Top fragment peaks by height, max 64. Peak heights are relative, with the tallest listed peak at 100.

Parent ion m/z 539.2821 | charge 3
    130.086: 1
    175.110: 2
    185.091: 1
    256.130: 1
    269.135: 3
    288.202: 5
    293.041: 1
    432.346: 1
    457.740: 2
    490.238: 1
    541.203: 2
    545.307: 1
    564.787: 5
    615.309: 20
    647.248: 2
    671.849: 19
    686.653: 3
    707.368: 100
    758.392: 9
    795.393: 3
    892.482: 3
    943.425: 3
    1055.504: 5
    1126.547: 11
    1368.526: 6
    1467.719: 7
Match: TTALTVDALYQEIR with a sodium ion in place of a proton (+21.982 Da) (unlocalised) [90%]
From protein: Fe3+-siderophore ABC transporter,substrate binding protein (CMN_00335, A0AAI8ZG53) | Protein positions: 173-186 | Observed mass: 1614.824 Da
Peak assignments:
* 288.202 = y2
* 545.307 = y4
* 892.482 = y7
* 564.787 = y9^2
* 615.309 = y10^2
* 671.849 = y11^2
* 707.368 = y12^2
* 795.393 = b8
* 185.091 = b2-18
* 256.130 = b3-18
* 175.110 = a2

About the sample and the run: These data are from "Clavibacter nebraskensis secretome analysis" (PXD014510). The sample is from Clavibacter nebraskensis NCPPB 2581. Sample conditions: material: bacterial secretome; strain: DOAB232 (weakly aggressive); medium: tomato xylem sap (non-host). The proteins had been digested by trypsin. The data come from Q Exactive.